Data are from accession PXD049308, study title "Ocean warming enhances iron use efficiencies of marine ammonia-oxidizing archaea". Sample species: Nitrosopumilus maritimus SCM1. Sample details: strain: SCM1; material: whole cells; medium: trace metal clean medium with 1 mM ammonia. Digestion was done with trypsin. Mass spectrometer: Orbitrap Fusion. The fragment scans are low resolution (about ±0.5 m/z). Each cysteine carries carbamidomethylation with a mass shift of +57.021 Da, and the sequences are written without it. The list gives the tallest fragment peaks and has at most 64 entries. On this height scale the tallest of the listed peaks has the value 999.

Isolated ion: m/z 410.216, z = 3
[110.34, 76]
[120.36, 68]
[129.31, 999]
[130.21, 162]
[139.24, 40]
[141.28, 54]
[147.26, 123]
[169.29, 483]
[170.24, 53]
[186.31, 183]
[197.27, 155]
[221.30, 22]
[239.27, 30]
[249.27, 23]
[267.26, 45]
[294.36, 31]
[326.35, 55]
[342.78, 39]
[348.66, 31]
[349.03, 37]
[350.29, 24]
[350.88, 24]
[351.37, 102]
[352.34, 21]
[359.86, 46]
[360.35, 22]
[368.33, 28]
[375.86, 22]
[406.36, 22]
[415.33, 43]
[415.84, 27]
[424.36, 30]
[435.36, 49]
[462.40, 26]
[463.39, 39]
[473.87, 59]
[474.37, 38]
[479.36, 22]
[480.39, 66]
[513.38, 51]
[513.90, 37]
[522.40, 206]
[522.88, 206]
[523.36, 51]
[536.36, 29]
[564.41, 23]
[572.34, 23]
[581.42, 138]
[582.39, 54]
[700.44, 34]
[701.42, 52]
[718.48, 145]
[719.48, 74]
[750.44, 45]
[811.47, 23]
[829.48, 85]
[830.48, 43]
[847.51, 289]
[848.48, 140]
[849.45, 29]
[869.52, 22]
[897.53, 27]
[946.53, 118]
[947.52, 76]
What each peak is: 147.26 is y1 +K, 294.36 is y2 +F, 351.37 is y3 +G, 480.39 is y4 +E, 581.42 is y5 +T, 718.48 is y6 +H, 359.86 is y6++, 847.51 is y7 +E, 424.36 is y7++, 946.53 is y8 +V, 473.87 is y8++, 522.40 is y9++ +P, 186.31 is b2 +GK, 129.31 is y1-H2O, 462.40 is y4-H2O, 463.39 is y4-NH3, 829.48 is y7-H2O, 169.29 is b2-NH3, 110.34 is immonium H, 352.34 is y3 isotope, 582.39 is y5 isotope, 719.48 is y6 isotope, 848.48 is y7 isotope, 947.52 is y8 isotope
Best match: GKPVEHTEGFK
Match probability: 0.99
Molecular formula: C55H85N15O17 | Monoisotopic mass: 1227.6248 Da | Bonds covered: 9 of 10 | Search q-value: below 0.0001 | Order not shown by the fragments: G1-K2